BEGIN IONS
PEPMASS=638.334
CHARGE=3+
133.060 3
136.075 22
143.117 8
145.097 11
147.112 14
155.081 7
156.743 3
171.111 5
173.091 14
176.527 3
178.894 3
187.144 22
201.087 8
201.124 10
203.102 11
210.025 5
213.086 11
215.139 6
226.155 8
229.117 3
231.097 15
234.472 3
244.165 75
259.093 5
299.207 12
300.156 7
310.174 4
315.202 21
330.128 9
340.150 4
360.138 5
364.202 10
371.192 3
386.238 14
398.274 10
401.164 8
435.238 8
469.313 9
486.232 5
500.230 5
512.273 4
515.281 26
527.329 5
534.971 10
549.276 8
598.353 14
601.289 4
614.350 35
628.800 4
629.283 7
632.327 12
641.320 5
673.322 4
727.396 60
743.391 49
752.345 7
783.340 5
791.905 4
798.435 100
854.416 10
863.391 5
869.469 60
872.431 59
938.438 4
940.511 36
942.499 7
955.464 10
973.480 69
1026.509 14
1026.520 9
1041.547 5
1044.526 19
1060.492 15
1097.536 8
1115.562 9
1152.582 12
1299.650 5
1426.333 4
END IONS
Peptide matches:
1. KAVVAEEAAATEEVEAAPK	near certain, 99%
Calculated mass: 1911.9789 Da; Intensity explained: 84%; Cleavages seen: 16 of 18; Precursor neutral mass: 1911.980 Da
What each peak is:
798.435 → b8
244.165 → y2
973.480 → y9
869.469 → b9
727.396 → b7
872.431 → y8
743.391 → y7
940.511 → b10
614.350 → y6
515.281 → y5
315.202 → y3
1044.526 → y10
231.097 → int(TE)
173.091 → int(AT)
147.112 → y1
386.238 → y4
1026.509 → y10-H2O
598.353 → b6
1152.582 → b12-H2O
299.207 → b3
632.327 → p-H2O+++
145.097 → int(AT-CO)
203.102 → int(TE-CO)
213.086 → int(TE-H2O)
955.464 → y9-H2O
398.274 → b4
364.202 → b7++
854.416 → y8-H2O
201.124 → int(EV-CO)
1115.562 → y11
330.128 → int(AEE)
469.313 → b5
1097.536 → y11-H2O
435.238 → b9++
201.087 → int(AE)
143.117 → int(AV-CO)
226.155 → b5-H2O++
549.276 → y11-H2O++
401.164 → int(AEEA)
155.081 → int(AT-H2O)
300.156 → int(VAE)
360.138 → int(TEE)
171.111 → int(AV)
641.320 → b13-H2O++
259.093 → int(EE)
1041.547 → b11
1299.650 → b13
512.273 → b11-H2O++
229.117 → int(EV)
371.192 → int(VEAA)

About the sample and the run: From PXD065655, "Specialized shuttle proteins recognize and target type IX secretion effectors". The sample was obtained from Flavobacterium johnsoniae. The sample: strain: CJ1827 (streptomycin-resistant derivative of ATCC 17061); material: cell lysate; medium: Casitone Yeast Extract (CYE); extract: anti-GFP co-immunoprecipitation after DSSO cross-linking. enzyme=trypsin. The instrument used was Q Exactive Plus. Note that fragments of known charge are reported as if singly charged.